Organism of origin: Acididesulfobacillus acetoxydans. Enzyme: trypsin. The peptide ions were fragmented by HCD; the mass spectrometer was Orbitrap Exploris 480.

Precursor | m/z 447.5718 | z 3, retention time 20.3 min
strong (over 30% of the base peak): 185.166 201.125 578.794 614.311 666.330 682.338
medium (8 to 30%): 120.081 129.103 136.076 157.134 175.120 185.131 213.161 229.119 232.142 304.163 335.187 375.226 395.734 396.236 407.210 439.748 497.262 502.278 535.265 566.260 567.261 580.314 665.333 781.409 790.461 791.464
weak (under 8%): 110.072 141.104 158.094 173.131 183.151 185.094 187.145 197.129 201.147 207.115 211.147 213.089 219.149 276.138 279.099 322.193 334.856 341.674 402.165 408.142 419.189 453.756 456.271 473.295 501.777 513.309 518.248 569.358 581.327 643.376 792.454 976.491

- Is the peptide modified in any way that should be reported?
  The answer is no.

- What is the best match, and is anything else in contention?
  LAYDEYLAARR
Confidence: almost certain, 99%

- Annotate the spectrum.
  - 175.120: y1
- 473.295: y4
- 375.226: y6^2
- 439.748: y7^2
- 497.262: y8^2
- 578.794: y9^2
- 614.311: y10^2
- 185.131: b2
- 158.094: y1-17
- 456.271: y4-17
- 569.358: y5-17
- 976.491: y8-17
- 157.134: a2
- 408.142: internal-YDE
- 136.076: imm(Y)
Further peaks fit a co-eluting peptide: LVFQTMR [z=2] - b2 213.161, y3 407.210, y4 535.265, y5 682.338, y6 781.409